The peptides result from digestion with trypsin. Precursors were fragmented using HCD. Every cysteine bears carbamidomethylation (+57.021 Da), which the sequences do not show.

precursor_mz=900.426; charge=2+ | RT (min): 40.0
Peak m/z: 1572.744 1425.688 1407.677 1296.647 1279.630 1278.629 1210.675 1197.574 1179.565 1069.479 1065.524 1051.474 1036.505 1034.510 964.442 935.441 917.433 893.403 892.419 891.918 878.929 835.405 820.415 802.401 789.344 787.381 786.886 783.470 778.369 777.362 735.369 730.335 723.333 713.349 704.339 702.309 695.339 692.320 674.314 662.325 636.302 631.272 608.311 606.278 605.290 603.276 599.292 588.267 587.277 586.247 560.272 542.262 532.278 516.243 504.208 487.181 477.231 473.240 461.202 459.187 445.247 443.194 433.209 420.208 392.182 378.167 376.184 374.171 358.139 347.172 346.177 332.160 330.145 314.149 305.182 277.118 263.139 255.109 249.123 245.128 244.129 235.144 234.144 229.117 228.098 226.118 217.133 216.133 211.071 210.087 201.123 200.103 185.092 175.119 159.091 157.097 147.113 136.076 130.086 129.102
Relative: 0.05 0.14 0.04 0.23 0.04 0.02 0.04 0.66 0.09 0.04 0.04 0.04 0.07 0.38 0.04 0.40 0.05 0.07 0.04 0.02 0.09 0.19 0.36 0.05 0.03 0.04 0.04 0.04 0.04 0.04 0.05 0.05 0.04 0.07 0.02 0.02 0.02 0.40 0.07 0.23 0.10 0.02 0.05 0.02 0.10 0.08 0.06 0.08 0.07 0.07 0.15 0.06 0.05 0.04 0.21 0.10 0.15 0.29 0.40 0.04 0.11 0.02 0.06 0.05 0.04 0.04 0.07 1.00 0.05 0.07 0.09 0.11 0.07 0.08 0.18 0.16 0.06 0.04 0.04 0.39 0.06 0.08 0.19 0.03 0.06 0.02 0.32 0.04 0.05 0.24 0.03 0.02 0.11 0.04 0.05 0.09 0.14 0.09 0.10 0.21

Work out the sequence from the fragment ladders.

From precursor m/z 900.426 and charge 2+, the neutral mass comes to 1798.837 Da.

We read the y series from the C-terminus, starting from water plus a proton (19.018):
y1 147.113: +128.095 = K
y2 234.144: +87.031 = S
y3 305.182: +71.038 = A
y4 420.208: +115.026 = D
y5 477.231: +57.023 = G
y6 605.290: +128.059 = Q
y7 692.320: +87.030 = S
y8 820.415: +128.095 = K
y9 935.441: +115.026 = D
y10 1034.510: +99.069 = V
y11 1197.574: +163.064 = Y
y12 1296.647: +99.073 = V
y13 1425.688: +129.041 = E
y14 1572.744: +147.056 = F
MH+ - last y ion: 227.10 = a gap, not read here

For the b series, read from the N-terminus and start from a proton (1.007):
b? 228.098: +227.091 = a gap, not read here
b? 504.208: +276.110 = a gap (could be E + F, in either order)
b? 603.276: +99.068 = V

So far the sequence reads (227.091 Da)FEVYVDKSQGDASK, with masses in place of the unread parts.

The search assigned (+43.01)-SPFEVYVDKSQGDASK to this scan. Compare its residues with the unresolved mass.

(+43.01)-SP weighs 227.091, for the gap of 227.091.
The whole peptide comes to 1798.837 Da, against 1798.837 measured.

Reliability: 0.99
Assigned peaks: y1+ 147.113; y2+ 234.144; y3+ 305.182; y4+ 420.208; y5+ 477.231; y6+ 605.290; y7+ 692.320; y8+ 820.415; y9+ 935.441; y10+ 1034.510; y11+ 1197.574; y11++ 599.292; y12+ 1296.647; y13+ 1425.688; y13++ 713.349; y14+ 1572.744; y14++ 786.886; y15++ 835.405; b2+ 228.098; b4+ 504.208; b5+ 603.276; y1-H2O+ 129.102; y1-NH3+ 130.086; y2-H2O+ 216.133; y6-H2O+ 587.277; y6-NH3+ 588.267; y7-H2O+ 674.314; y8-H2O+ 802.401; y9-H2O+ 917.433; y11-H2O+ 1179.565; y12-H2O+ 1278.629; y13-H2O+ 1407.677; y13-H2O++ 704.339; y14-NH3++ 778.369; b2-H2O+ 210.087; a2+ 200.103; a3+ 347.172; p-NH3++ 891.918; internal-EV-CO 201.123; internal-PF-CO 217.133; internal-EV 229.117; internal-VY-CO 235.144; internal-DK 244.129; internal-PF 245.128; internal-FE-CO 249.123; internal-VY 263.139; internal-FE 277.118; internal-PFE 374.171; internal-FEV 376.184; internal-YVD 378.167; internal-EVY 392.182; internal-PFEV 473.240; internal-PFEVY 636.302; internal-PFEVYV 735.369; immonium Y 136.076; y14++ isotope 787.381; p-NH3++ isotope 892.419